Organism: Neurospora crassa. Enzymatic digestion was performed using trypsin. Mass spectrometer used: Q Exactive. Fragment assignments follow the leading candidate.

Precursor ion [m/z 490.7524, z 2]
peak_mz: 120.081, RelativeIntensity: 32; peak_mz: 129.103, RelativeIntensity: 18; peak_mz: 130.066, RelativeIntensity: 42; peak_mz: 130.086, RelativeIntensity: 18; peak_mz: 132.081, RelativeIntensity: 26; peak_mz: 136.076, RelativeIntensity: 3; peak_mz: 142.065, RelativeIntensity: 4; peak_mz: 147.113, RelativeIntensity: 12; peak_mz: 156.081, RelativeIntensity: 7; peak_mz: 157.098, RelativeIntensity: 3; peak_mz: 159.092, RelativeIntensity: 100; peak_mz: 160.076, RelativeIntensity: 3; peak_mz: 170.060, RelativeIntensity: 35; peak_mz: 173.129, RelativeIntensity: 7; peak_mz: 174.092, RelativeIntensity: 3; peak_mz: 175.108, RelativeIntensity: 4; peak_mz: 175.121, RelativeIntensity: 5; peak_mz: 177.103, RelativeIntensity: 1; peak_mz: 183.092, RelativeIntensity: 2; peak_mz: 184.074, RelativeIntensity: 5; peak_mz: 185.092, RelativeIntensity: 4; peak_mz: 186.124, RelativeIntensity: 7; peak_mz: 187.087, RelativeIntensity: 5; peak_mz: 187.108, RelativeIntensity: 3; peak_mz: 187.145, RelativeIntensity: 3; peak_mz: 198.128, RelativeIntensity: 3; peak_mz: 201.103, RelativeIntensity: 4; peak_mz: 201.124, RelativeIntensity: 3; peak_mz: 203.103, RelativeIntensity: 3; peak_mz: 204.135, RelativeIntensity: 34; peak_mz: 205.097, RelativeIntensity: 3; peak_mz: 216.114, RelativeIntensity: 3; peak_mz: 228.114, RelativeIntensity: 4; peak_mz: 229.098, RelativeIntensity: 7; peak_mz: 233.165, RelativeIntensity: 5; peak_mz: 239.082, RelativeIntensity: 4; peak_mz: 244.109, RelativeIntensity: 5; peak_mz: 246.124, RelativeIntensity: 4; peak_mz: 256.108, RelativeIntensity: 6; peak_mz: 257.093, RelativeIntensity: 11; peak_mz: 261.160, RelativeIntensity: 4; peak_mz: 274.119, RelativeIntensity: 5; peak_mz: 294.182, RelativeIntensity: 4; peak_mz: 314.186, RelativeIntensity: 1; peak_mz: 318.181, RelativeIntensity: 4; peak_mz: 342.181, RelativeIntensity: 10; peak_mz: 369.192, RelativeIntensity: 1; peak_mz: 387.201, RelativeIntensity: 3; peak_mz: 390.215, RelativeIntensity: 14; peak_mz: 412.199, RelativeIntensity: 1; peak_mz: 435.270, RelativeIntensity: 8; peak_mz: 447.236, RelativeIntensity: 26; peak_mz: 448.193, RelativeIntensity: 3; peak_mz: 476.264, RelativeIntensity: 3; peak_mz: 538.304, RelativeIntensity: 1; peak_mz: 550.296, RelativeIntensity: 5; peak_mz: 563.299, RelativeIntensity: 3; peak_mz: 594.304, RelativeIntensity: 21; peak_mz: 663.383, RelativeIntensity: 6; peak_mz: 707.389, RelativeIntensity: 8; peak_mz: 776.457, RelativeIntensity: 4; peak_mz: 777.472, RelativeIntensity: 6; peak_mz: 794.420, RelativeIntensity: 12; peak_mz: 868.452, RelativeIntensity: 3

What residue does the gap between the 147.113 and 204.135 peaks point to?
Here the gap is 57.022, a match for glycine (G) with its residue mass of 57.021.

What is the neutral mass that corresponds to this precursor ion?
Evaluating 2 × (m/z − 1.00728) gives 979.490 Da.

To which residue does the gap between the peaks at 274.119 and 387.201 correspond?
Subtraction gives 113.082, which matches the residue mass of leucine or isoleucine (L/I) (113.084).

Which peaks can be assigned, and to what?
[(147.113, "y1"), (204.135, "y2"), (390.215, "y3"), (447.236, "y4"), (594.304, "y5"), (707.389, "y6"), (794.420, "y7"), (274.119, "b2"), (387.201, "b3"), (129.103, "y1-H2O"), (130.086, "y1-NH3"), (186.124, "y2-H2O"), (187.108, "y2-NH3"), (256.108, "b2-H2O"), (369.192, "b3-H2O"), (246.124, "a2"), (173.129, "int SL-CO"), (177.103, "int FG-CO"), (201.124, "int SL"), (205.097, "int FG"), (216.114, "int GW-CO"), (233.165, "int LF-CO"), (244.109, "int GW"), (261.160, "int LF"), (318.181, "int LFG"), (120.081, "F immonium"), (159.092, "W immonium")]

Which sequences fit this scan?
WSLFGWGK, confident

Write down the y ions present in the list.
y1, y2, y3, y4, y5, y6 and y7.

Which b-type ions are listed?
b2 and b3.